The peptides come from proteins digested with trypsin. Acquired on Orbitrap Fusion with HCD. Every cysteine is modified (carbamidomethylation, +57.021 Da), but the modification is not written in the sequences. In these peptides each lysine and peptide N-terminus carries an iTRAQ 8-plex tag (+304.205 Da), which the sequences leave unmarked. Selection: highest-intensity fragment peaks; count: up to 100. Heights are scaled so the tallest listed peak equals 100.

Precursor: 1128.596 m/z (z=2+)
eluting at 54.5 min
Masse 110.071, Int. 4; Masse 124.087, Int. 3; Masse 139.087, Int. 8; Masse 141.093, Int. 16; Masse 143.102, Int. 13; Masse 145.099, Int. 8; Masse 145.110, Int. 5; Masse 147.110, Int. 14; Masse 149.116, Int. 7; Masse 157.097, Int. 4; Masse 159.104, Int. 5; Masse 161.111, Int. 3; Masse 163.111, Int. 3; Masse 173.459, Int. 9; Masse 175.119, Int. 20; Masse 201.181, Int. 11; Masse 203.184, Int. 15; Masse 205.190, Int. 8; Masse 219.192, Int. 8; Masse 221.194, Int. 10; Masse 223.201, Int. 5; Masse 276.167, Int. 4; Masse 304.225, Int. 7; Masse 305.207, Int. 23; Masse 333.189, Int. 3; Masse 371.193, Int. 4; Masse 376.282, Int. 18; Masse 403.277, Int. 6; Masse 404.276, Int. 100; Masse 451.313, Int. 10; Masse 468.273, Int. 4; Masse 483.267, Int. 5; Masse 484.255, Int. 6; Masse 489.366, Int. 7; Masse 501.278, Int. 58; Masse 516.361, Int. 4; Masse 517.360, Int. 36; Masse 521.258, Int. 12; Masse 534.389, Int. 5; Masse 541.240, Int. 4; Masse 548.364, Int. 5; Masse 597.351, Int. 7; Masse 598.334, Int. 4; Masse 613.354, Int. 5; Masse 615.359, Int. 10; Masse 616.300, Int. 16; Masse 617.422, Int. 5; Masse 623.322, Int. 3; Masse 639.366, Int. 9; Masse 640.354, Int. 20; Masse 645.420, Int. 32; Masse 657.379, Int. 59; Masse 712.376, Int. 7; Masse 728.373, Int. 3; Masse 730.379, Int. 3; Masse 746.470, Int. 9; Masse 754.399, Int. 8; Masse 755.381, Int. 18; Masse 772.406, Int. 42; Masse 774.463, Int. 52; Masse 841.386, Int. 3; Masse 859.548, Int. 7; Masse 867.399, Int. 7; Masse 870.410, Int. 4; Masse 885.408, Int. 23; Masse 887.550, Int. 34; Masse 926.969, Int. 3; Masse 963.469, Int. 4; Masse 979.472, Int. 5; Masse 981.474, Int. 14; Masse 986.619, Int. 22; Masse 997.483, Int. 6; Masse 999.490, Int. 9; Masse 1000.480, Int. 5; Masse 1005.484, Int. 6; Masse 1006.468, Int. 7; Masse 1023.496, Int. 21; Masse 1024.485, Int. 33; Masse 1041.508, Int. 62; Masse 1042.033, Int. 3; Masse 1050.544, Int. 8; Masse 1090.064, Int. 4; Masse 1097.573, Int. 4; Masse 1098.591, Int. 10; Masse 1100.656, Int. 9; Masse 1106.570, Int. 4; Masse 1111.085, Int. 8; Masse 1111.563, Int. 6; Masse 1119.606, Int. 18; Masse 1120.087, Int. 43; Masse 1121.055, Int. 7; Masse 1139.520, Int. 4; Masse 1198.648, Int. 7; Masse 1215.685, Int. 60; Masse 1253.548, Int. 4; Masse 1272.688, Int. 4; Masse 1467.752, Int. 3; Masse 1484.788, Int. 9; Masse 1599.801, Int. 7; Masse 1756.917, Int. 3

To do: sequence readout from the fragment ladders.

The precursor has m/z 1128.596 and charge 2+, which gives a neutral mass of 2255.177 Da.

For the y series, read from the C-terminus and start from water plus a proton (19.018):
y1 175.119: +156.101 = R
y2 276.167: +101.048 = T
y3 333.189: +57.022 = G
y5 501.278: +168.089 = a gap consistent with A + P
y6 657.379: +156.101 = R
y7 772.406: +115.027 = D
y 1041.508: +269.102 = a stretch of undetermined residues
Going from the last y ion to the whole peptide (MH+): 1214.68 = a stretch of undetermined residues

Take a proton (1.007) as the start and read the b series from the N-terminus:
b1 404.276: +403.269 = V with the terminal +304.21
b2 517.360: +113.084 = L/I
b3 645.420: +128.060 = Q
b4 774.463: +129.043 = E
b5 887.550: +113.087 = L/I
b6 986.619: +99.069 = V
b7 1100.656: +114.037 = N
b8 1215.685: +115.029 = D
b9 1272.688: +57.003 = G
b 1599.801: +327.113 = a stretch of undetermined residues

Between the cleavages of b 1272.688 and y 772.406, by the precursor mass: 212.10 = a gap consistent with D + P

What the steps support is VLQELVNDG{212.10}DR{168.089}GTR; they leave the rest open. Read L as L or I.

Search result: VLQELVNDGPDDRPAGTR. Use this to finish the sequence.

Gap 212.10 -> PD (212.080)
Gap 168.089 -> PA (168.090)
Its calculated mass is 2255.181 Da, and the precursor gives 2255.177.

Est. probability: 99%
Marked peaks: 175.12 is y1+; 276.17 is y2+; 333.19 is y3+; 371.19 is internal LQE; 376.28 is a1+; 404.28 is b1+; 483.27 is y5-H2O+; 484.26 is y5-NH3+; 489.37 is a2+; 501.28 is y5+; 517.36 is b2+; 521.26 is y10++; 617.42 is a3+; 639.37 is y6-H2O+; 640.35 is y6-NH3+; 645.42 is b3+; 657.38 is y6+; 746.47 is a4+; 754.40 is y7-H2O+; 755.38 is y7-NH3+; 772.41 is y7+; 774.46 is b4+; 870.41 is y16++; 887.55 is b5+; 926.97 is y17++; 986.62 is b6+; 1023.50 is y10-H2O+; 1024.49 is y10-NH3+; 1041.51 is y10+; 1100.66 is b7+; 1119.61 is parent-H2O++; 1120.09 is parent-NH3++; 1139.52 is y11-NH3+; 1198.65 is b8-NH3+; 1215.69 is b8+; 1253.55 is y12-NH3+; 1272.69 is b9+; 1467.75 is b11-NH3+; 1484.79 is b11+; 1599.80 is b12+